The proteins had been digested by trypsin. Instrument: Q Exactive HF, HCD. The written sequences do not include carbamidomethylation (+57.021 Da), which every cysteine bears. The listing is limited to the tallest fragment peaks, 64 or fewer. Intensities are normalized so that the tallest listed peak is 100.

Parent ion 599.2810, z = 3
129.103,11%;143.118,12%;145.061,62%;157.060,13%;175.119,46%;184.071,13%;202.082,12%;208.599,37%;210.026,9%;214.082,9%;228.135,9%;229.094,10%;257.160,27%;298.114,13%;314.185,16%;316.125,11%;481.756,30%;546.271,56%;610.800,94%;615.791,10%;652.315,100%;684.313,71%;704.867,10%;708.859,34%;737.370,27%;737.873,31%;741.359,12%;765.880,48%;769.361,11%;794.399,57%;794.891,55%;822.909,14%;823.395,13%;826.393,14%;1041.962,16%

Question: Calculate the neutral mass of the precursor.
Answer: Mass (neutral) 1794.821 Da, computed as (m/z − 1.00728) × 3.

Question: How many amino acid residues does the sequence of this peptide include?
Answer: 17 residues.

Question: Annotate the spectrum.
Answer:
  145.061 b2+
  175.119 y1+
  184.071 b3-H2O+
  202.082 b3+
  228.135 int(GGL)
  229.094 int(GGGG)
  298.114 b5-H2O+
  316.125 b5+
  481.756 y8++
  546.271 y9++
  610.800 y10++
  652.315 y11-CH4SO++
  684.313 y11++
  737.370 y13-CH4SO++
  737.873 y13-CH4SO++ isotope
  769.361 y13++
  826.393 y15++

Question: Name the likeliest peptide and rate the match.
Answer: SGGGGLM[Oxidation]EEMNAMLARR (99%)

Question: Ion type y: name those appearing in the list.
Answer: y1, y8, y9, y10, y11, y13 and y15.